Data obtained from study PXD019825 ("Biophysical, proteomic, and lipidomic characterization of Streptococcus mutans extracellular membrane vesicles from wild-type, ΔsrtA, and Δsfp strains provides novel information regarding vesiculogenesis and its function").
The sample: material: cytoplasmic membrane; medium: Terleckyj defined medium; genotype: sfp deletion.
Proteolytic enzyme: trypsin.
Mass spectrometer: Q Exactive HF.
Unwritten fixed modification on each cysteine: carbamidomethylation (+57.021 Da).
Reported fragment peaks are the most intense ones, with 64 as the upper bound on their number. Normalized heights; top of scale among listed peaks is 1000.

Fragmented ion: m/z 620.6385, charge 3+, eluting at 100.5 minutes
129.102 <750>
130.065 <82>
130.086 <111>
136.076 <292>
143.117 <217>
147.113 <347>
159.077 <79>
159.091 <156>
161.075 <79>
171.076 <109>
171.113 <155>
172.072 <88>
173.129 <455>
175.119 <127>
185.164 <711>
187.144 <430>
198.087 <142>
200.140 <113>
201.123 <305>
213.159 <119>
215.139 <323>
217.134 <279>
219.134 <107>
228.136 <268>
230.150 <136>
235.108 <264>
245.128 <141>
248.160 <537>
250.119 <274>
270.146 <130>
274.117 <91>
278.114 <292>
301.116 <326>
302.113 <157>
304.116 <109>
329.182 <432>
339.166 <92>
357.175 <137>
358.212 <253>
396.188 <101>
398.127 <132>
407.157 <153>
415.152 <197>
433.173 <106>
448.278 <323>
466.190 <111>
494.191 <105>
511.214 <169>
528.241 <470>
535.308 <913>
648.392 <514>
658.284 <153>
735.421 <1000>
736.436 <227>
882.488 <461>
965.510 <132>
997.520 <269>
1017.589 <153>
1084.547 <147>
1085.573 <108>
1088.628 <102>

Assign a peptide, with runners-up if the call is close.
NGENLFTSDFSISSITK (secure)

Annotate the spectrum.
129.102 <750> y1-H2O
130.065 <82> unassigned
130.086 <111> y1-NH3
136.076 <292> unassigned
143.117 <217> unassigned
147.113 <347> y1
159.077 <79> unassigned
159.091 <156> unassigned
161.075 <79> unassigned
171.076 <109> unassigned
171.113 <155> unassigned
172.072 <88> b2
173.129 <455> SI-CO internal
175.119 <127> unassigned
185.164 <711> unassigned
187.144 <430> IT-CO internal
198.087 <142> unassigned
200.140 <113> NL-CO internal
201.123 <305> SI internal
213.159 <119> unassigned
215.139 <323> IT internal
217.134 <279> unassigned
219.134 <107> unassigned
228.136 <268> NL internal
230.150 <136> y2-H2O
235.108 <264> FS internal
245.128 <141> unassigned
248.160 <537> y2
250.119 <274> unassigned
270.146 <130> unassigned
274.117 <91> unassigned
278.114 <292> unassigned
301.116 <326> b3
302.113 <157> unassigned
304.116 <109> TSD internal
329.182 <432> unassigned
339.166 <92> ENL-H2O internal
357.175 <137> ENL internal
358.212 <253> unassigned
396.188 <101> unassigned
398.127 <132> b4-NH3
407.157 <153> unassigned
415.152 <197> b4
433.173 <106> unassigned
448.278 <323> y4
466.190 <111> unassigned
494.191 <105> unassigned
511.214 <169> b5-NH3
528.241 <470> b5
535.308 <913> y5
648.392 <514> y6
658.284 <153> b6-NH3
735.421 <1000> y7
736.436 <227> unassigned
882.488 <461> y8
965.510 <132> unassigned
997.520 <269> y9
1017.589 <153> unassigned
1084.547 <147> y10
1085.573 <108> unassigned
1088.628 <102> unassigned